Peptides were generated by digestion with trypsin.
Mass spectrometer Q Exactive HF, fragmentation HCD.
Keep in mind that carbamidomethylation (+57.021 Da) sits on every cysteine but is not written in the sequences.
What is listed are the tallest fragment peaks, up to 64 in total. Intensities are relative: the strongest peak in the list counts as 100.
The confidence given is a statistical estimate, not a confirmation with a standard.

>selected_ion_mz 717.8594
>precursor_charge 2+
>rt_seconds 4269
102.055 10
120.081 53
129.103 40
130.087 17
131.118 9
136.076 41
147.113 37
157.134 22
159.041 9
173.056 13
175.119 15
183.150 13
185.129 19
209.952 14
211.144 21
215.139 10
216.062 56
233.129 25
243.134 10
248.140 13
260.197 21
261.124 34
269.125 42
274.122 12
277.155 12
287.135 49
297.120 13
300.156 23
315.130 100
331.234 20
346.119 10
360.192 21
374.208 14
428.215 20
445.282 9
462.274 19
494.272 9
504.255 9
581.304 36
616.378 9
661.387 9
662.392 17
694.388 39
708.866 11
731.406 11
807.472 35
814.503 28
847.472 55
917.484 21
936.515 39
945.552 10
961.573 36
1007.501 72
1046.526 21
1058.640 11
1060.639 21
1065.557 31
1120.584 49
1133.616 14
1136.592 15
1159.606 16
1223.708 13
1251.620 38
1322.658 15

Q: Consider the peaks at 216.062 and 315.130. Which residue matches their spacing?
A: The gap equals 99.068 and corresponds to valine (V), which has a residue mass of 99.068.

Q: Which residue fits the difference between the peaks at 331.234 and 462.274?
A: The peaks are 131.040 apart, matching methionine (M) with residue mass 131.040.

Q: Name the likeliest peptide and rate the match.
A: [+43.0058]-DGVLCGQSLMALK [85%] / anything else [15%]

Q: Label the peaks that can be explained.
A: 147.113 y1 +K | 260.197 y2 +L | 331.234 y3 +A | 462.274 y4 +M | 662.392 y6 +SL | 847.472 y8 +GQ | 1007.501 y9 +C | 504.255 y9++ | 1120.584 y10 +L | 159.041 b1 +[+43.0058]-D | 216.062 b2 +G | 315.130 b3 +V | 428.215 b4 +L | 129.103 y1-H2O | 130.087 y1-NH3 | 297.120 b3-H2O | 287.135 a3 | 346.119 int. CGQ

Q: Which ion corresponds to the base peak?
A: m/z 315.130 is due to b3, that is, the first 3 residues (DGV), charge 1+.

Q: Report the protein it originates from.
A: GFP-like non-fluorescent chromoprotein FP595 (LOC116302120, A0A6P8ILA5, Actinia tenebrosa), residues 151 to 163 (other genes whose proteins hold it: 5).

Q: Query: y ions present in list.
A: y1, y2, y3, y4, y6, y8, y9 and y10.

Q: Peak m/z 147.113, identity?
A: What appears at m/z 147.113 is y1, namely the last residue (K), charge 1+.